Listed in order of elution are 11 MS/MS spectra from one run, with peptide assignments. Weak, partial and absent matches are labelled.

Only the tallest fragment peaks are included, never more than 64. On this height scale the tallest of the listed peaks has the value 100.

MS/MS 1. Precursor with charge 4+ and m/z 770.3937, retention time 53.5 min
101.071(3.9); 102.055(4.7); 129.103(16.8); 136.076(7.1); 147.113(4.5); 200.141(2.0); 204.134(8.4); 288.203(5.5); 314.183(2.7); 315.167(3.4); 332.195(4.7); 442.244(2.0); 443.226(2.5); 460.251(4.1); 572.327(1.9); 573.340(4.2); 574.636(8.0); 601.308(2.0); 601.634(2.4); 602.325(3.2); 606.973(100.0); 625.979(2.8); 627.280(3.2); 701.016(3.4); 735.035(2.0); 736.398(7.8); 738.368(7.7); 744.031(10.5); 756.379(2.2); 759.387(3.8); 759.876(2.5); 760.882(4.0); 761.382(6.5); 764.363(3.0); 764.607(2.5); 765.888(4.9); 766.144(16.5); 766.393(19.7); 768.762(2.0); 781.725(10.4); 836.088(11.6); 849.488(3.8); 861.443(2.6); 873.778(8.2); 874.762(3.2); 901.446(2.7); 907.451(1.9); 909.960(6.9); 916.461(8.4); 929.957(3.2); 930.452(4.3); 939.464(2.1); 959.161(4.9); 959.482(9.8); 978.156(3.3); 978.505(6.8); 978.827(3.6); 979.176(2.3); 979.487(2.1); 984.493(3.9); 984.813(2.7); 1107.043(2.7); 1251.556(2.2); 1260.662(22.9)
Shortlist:
1) C[+57.0215]TLNRNALRRPSYTN[+0.9840]GPQEIYIQQGK	70%
2) C[+57.0215]TLN[+0.9840]RNALRRPSYTNGPQEIYIQQGK	10%
3) C[+57.0215]TLNRN[+0.9840]ALRRPSYTNGPQEIYIQQGK	5%
The peaks do not settle the modification site.
Ions assigned (first sequence): imm Q 101.071, imm E 102.055, y1-18 129.103, imm Y 136.076, y1 147.113, y2 204.134, y3-18 314.183, y3-17 315.167, y3 332.195, y4-18 442.244, y4-17 443.226, y4 460.251, y5 573.340, y10^2 602.325, b15^3 606.973, b16^3 625.979, b18^3 701.016, y6 736.398, b19^3 744.031, parent-18^4 765.888, parent-17^4 766.144, parent-17^4+i 766.393, b20^3 781.725, b21^3 836.088, y7 849.488, b22^3 873.778, b15-17^2 901.446, b15^2 909.960, b23^3 916.461, b16-17^2 929.957, b16-17^2+i 930.452, b24^3 959.161, b25^3 978.156, b19-17^2 1107.043, y11 1260.662

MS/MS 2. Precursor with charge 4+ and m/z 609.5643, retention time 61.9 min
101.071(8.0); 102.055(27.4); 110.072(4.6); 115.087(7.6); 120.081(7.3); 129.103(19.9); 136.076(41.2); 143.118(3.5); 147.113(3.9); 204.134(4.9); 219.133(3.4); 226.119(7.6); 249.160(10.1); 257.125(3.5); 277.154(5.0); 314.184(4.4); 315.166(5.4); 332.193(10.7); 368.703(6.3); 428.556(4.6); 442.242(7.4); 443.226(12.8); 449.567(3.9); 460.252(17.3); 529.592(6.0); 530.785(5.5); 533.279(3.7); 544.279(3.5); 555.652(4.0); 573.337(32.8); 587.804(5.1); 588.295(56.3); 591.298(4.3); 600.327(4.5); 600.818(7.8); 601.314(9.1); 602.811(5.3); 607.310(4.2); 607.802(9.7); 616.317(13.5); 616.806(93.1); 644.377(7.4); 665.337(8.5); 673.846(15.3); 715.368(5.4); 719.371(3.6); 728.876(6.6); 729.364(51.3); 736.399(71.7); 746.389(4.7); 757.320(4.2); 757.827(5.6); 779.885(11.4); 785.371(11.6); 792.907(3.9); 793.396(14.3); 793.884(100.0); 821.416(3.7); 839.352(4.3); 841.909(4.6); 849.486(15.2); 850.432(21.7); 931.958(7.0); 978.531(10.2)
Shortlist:
1) N[+0.9840]ALRRPSYTN[+0.9840]GPQEIYIQQGK	90%
PTMs: deamidation on N1 and deamidation on N10 | Elemental formula: C106H167N31O35
Ions assigned: imm Q 101.071, imm E 102.055, y1-18 129.103, imm Y 136.076, y1 147.113, y2 204.134, internal-PQ 226.119, internal-IY-28 249.160, internal-QQ 257.125, internal-IY 277.154, y3-18 314.184, y3-17 315.166, y3 332.193, y6^2 368.703, y4-18 442.242, y4-17 443.226, y4 460.252, b14^3 529.592, b9^2 530.785, y5 573.337, b10^2 588.295, b11-18^2 607.802, b11^2 616.806, b12^2 665.337, y6-17 719.371, b13^2 729.364, y6 736.399, b14-17^2 785.371, b14^2 793.884, b15-17^2 841.909, y7 849.486, b15^2 850.432, b16^2 931.958, y8 978.531

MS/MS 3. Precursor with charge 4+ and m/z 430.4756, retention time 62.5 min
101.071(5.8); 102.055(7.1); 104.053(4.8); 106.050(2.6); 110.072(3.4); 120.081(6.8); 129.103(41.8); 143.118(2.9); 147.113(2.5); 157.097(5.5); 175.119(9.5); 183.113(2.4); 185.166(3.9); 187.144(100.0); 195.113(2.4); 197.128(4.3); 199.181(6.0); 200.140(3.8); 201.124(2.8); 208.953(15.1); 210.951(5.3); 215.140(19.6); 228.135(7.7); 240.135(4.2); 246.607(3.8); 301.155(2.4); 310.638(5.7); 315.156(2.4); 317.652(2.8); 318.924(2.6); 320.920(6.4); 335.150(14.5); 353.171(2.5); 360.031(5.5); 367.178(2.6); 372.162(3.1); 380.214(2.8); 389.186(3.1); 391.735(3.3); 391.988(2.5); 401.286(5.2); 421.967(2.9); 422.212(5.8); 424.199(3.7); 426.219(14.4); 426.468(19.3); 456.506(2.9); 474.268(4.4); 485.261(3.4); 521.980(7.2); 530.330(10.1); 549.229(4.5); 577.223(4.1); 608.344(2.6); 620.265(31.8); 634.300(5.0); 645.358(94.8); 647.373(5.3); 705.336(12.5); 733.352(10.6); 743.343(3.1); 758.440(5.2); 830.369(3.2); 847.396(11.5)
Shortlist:
1) KMEKELINLAT[-18.0106]MC[+57.0215]R	85%
PTMs: dehydration on T11 and carbamidomethylation on C13 | Elemental formula: C72H127N21O21S3
Ions assigned: imm E 102.055, imm M 104.053, y1 175.119, y5^2 310.638, b5-17^2 315.156, y2 335.150, y6^2 367.178, b3-17 372.162, b6^2 380.214, b3 389.186, y7^2 424.199, parent-17^4 426.219, parent-17^4+i 426.468, b8-17^2 485.261, y4 549.229, y5 620.265, y6 733.352, y7-17 830.369, y7 847.396

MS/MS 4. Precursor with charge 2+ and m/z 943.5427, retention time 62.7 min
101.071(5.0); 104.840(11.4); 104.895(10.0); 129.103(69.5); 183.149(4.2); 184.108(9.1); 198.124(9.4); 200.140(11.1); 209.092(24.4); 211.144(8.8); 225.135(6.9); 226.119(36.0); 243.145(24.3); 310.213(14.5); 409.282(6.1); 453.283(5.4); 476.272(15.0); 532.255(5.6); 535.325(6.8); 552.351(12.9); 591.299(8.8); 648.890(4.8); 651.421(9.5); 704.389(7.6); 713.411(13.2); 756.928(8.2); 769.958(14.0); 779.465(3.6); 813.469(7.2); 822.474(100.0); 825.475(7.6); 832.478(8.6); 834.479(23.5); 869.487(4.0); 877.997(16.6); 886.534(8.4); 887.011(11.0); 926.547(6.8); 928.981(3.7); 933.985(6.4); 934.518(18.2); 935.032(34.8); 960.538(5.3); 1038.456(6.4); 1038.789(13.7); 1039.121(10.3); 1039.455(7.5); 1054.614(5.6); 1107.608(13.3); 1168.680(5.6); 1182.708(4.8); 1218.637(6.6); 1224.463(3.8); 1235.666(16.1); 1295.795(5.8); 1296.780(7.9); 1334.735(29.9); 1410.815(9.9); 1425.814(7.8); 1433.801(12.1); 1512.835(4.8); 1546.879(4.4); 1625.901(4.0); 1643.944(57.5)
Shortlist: unknown

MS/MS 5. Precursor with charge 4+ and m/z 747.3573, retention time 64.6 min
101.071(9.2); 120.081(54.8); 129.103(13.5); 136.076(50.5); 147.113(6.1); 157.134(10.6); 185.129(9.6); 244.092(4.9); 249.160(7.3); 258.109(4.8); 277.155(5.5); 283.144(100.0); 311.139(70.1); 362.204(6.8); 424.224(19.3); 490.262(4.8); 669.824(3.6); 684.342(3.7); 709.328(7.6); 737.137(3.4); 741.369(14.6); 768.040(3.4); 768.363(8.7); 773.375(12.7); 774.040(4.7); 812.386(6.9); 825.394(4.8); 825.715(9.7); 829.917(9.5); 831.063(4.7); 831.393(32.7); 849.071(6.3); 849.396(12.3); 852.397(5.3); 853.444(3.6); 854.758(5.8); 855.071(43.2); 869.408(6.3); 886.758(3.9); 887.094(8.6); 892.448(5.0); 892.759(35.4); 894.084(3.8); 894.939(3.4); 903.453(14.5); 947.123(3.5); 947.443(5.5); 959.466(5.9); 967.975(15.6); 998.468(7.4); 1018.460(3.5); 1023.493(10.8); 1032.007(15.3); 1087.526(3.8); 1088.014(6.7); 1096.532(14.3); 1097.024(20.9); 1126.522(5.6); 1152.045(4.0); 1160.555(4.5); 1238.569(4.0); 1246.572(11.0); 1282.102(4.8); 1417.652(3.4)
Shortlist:
1) FYLAGN[+0.9840]QEQEFLKYQQEQGGHQSQK	80%
2) FYLAGNQEQEFLKYQQEQGGHQSQK via the M+1 peak	10%
Deamidation and a 13C precursor both add about 1 Da.
Ions assigned (first sequence): imm Q 101.071, imm F 120.081, y1-18 129.103, imm Y 136.076, y1 147.113, internal-LA-28 157.134, internal-LA 185.129, internal-N[+0.9840]Q 244.092, internal-YL-28 249.160, internal-QE 258.109, internal-YL 277.155, a2 283.144, b2 311.139, y3 362.204, b3 424.224, y4 490.262, y23^4 669.824, y6 684.342, y12^2 709.328, y7 741.369, y13^2 773.375, y19^3 774.040, y20^3 812.386, y14^2 829.917, y21^3 831.393, y8-17 852.397, y22^3 855.071, y8 869.408, y23^3 892.759, y15-17^2 894.939, y15^2 903.453, y24^3 947.123, b24^3 947.443, y16-17^2 959.466, y16^2 967.975, y9 998.468, y17-17^2 1023.493, y17^2 1032.007, y18-18^2 1087.526, y18-17^2 1088.014, y18^2 1096.532, y10 1126.522, b19^2 1152.045, y19^2 1160.555, y21^2 1246.572, y22^2 1282.102, y12 1417.652

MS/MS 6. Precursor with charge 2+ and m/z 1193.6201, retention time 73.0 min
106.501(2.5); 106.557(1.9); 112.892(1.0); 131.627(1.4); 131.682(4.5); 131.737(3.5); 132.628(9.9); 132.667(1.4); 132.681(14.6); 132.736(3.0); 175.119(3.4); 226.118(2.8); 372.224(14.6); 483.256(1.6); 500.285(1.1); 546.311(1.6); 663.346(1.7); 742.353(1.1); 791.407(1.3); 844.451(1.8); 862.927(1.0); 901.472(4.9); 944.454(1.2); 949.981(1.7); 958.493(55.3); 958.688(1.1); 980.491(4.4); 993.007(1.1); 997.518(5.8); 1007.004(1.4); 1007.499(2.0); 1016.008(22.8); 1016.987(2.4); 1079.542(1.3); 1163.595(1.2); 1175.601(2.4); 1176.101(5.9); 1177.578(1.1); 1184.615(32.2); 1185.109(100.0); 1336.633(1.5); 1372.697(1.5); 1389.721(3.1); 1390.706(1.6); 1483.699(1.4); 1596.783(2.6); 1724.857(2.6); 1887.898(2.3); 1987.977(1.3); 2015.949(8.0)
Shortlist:
1) QVKN[+0.9840]NNPFSFLVPPQESQRR	90%
PTMs: deamidation on N4 | Elemental formula: C105H164N32O32
Ions assigned: y1 175.119, internal-PQ 226.118, y4 546.311, y14^2 844.451, y15^2 901.472, y16-17^2 949.981, y16^2 958.493, y8-17 980.491, y8 997.518, y17-18^2 1007.004, y17-17^2 1007.499, y17^2 1016.008, parent-18^2 1184.615, parent-17^2 1185.109, b12-17 1372.697, b12 1389.721

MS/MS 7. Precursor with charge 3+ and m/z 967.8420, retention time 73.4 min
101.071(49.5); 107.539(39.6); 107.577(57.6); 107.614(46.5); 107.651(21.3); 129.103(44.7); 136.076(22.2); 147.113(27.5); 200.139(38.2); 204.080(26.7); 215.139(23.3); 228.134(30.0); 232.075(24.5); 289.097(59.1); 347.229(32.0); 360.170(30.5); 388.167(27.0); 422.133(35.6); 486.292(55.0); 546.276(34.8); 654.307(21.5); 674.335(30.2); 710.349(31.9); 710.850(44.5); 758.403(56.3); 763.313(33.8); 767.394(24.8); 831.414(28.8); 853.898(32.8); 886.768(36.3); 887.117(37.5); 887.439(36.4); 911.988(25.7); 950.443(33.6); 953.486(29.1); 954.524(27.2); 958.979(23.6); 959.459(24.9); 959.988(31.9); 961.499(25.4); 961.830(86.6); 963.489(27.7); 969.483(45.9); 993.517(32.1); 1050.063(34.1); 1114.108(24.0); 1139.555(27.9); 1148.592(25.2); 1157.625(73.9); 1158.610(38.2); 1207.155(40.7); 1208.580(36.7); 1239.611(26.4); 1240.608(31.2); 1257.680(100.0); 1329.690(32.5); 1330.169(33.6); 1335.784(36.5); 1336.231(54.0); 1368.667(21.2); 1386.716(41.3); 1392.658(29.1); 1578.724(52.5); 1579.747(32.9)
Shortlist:
1) C[+57.0215]AGVTVSKLTLNRN[+0.9840]GLHLPSYSPYPR	85%
PTMs: carbamidomethylation on C1 and deamidation on N14 | Elemental formula: C128H205N37O38S
Ions assigned: imm Y 136.076, a2 204.080, internal-AGV 228.134, b2 232.075, b3 289.097, a4 360.170, b4 388.167, b14^2 758.403, b17^2 911.988, parent-18^3 961.830, y17^2 993.517, y18^2 1050.063, y19^2 1114.108, y20^2 1157.625, y21^2 1207.155, y22^2 1257.680, y11 1329.690, y12 1386.716

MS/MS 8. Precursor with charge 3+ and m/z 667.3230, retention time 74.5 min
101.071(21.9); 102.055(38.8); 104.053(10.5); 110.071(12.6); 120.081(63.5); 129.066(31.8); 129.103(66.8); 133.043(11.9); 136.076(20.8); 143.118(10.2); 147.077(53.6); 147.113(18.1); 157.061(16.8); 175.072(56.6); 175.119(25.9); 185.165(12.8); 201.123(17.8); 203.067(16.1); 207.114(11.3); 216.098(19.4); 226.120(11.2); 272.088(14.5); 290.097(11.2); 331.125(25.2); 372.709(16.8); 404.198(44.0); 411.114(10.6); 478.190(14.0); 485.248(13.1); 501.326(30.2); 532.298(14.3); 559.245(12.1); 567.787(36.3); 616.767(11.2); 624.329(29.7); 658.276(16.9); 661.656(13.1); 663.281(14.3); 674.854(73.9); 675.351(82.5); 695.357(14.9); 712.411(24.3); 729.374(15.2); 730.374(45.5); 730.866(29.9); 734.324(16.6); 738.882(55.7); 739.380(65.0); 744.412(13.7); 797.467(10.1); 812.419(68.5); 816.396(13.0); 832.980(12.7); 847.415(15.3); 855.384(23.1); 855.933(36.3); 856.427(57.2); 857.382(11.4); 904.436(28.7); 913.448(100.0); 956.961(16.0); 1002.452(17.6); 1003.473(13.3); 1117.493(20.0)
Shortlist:
1) SSN[+0.9840]SFQTLFENQN[+0.9840]GRIR	95%
PTMs: deamidation on N3 and deamidation on N13 | Elemental formula: C84H130N26O31
Ions assigned: imm Q 101.071, imm E 102.055, imm F 120.081, a2 147.077, b2-18 157.061, b2 175.072, y1 175.119, internal-SN[+0.9840] 203.067, b3-18 272.088, b3 290.097, y6^2 372.709, y8-18^2 485.248, y4 501.326, y9^2 567.787, y10^2 624.329, y11^2 674.854, y11^2+i 675.351, y12-17^2 730.374, y12^2 738.882, y12^2+i 739.380, y6 744.412, y13^2 812.419, y14-17^2 847.415, y14^2 855.933, y14^2+i 856.427, y15-18^2 904.436, y15^2 913.448, y16^2 956.961

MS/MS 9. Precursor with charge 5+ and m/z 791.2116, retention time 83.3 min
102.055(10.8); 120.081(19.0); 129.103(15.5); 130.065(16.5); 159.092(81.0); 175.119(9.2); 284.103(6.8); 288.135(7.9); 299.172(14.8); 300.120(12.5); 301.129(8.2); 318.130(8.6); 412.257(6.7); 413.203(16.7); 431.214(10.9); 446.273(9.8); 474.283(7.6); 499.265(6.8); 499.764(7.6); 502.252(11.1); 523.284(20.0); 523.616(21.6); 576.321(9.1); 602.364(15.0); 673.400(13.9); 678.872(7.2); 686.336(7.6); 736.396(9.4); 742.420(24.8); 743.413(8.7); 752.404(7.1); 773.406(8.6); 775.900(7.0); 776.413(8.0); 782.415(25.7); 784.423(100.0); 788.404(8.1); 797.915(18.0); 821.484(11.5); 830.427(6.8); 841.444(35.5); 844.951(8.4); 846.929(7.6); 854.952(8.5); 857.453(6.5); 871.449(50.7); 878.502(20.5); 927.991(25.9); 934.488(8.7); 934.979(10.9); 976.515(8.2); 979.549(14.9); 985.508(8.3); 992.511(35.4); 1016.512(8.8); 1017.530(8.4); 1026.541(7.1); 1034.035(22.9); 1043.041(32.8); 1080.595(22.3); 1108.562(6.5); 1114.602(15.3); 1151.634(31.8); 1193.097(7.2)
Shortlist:
1) LNALKPDNRIESEGGLIETWNPNNKPFQCAGVALSR	90%
PTMs: none | Elemental formula: C172H275N51O54S
Ions assigned: imm E 102.055, imm F 120.081, imm W 159.092, y1 175.119, b3 299.172, b4 412.257, y4 446.273, internal-DNRI 499.265, y6 602.364, y7 673.400, y8 776.413, b15^2 797.915, b19-17^2 1017.530

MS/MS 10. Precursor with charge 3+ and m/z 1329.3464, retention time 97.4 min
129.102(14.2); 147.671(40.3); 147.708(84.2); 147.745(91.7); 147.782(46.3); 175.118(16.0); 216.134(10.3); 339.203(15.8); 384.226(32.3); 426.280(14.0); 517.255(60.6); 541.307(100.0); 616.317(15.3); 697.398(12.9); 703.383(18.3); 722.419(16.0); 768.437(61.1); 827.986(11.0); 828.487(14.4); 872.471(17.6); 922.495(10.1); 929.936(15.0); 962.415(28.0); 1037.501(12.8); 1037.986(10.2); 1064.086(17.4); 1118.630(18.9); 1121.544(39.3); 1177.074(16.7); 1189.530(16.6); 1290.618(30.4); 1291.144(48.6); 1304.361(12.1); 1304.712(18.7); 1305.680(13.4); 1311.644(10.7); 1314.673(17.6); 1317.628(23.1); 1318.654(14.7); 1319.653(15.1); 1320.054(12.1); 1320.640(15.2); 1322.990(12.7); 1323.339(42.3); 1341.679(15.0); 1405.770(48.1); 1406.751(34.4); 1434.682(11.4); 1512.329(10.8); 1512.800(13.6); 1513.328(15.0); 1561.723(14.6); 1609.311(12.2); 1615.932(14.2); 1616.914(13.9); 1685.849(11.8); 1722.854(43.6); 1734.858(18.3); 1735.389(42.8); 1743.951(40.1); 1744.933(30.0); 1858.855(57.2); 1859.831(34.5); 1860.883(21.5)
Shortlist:
1) GIRVN[+0.9840]GVAPGPVWTPIQPASKPAEMIQNLGC[+57.0215]EVPMNR via the M+1 peak	85%
PTMs: deamidation on N5 and carbamidomethylation on C31 | Elemental formula: C174H282N50O51S3
Ions assigned: y1 175.118, internal-SK 216.134, internal-PIQ 339.203, internal-PASK 384.226, b4 426.280, y4 517.255, b5 541.307, y5 616.317, b7 697.398, b14^2 703.383, b8 768.437, b17^2 872.471, b10 922.495, y16^2 929.936, y8 962.415, y18^2 1037.501, b21^2 1064.086, b12 1118.630, y20^2 1121.544, y21-17^2 1177.074, y10 1189.530, y23^2 1290.618, b13 1304.712, y11 1317.628, parent-18^3 1322.990, parent-17^3 1323.339, b14 1405.770, b29^2 1512.329, y13 1561.723, y29^2 1609.311, y31-17^2 1685.849, y32^2 1722.854, b33^2 1734.858, b17 1743.951, y16 1858.855

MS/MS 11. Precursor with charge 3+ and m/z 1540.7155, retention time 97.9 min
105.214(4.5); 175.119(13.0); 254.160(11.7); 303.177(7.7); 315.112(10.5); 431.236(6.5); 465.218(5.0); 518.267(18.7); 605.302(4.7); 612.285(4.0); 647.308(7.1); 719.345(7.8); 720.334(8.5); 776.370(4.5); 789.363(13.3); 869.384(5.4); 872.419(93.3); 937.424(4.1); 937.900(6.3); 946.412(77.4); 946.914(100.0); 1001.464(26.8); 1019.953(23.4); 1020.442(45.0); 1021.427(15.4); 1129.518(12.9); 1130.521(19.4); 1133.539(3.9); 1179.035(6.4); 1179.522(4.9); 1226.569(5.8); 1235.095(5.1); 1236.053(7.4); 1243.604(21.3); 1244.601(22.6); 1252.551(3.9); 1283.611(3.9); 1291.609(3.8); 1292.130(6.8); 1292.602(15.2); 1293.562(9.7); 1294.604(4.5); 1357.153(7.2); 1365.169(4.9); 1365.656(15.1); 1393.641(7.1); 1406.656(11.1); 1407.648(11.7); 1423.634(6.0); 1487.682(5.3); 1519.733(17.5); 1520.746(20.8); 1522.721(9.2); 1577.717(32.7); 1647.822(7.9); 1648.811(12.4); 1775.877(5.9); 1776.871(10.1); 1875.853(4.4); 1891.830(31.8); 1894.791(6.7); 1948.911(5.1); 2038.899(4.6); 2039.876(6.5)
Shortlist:
1) RPSYTNGPQEIYIQQGN[+0.9840]GIFGM[+15.9949]IFPGC[+57.0215]PSTYQEPQESQQR	80%
2) RPSYTNGPQEIYIQQGNGIFGM[+15.9949]IFPGC[+57.0215]PSTYQEPQESQQR via the M+1 peak	10%
Ions assigned (first sequence): y1 175.119, b2 254.160, y2 303.177, internal-PGC[+57.0215] 315.112, y3 431.236, internal-IFGM[+15.9949] 465.218, y4 518.267, b5 605.302, y5 647.308, b6 719.345, b7 776.370, y13^2 789.363, y14^2 869.384, y7 872.419, y16-18^2 937.424, y16-17^2 937.900, y16^2 946.412, y16^2+i 946.914, b9 1001.464, y17^2 1019.953, y9 1129.518, b10 1130.521, b11-17 1226.569, b22^2 1235.095, b11 1243.604, b11+i 1244.601, b23^2 1291.609, y10 1292.602, b24^2 1365.169, y11 1393.641, b12 1406.656, b12+i 1407.648, b13 1519.733, b13+i 1520.746, y13 1577.717, b14 1647.822, b14+i 1648.811, b15 1775.877, b15+i 1776.871, y16 1891.830, y17 2038.899

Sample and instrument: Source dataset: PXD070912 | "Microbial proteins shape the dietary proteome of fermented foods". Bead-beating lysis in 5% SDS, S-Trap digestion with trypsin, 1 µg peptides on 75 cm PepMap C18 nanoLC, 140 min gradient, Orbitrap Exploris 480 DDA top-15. Sample conditions: material: tempeh; extract: SDS lysate, S-Trap tryptic peptides. Proteins were digested with trypsin. The peptide ions were fragmented by HCD; the mass spectrometer was Orbitrap Exploris 480.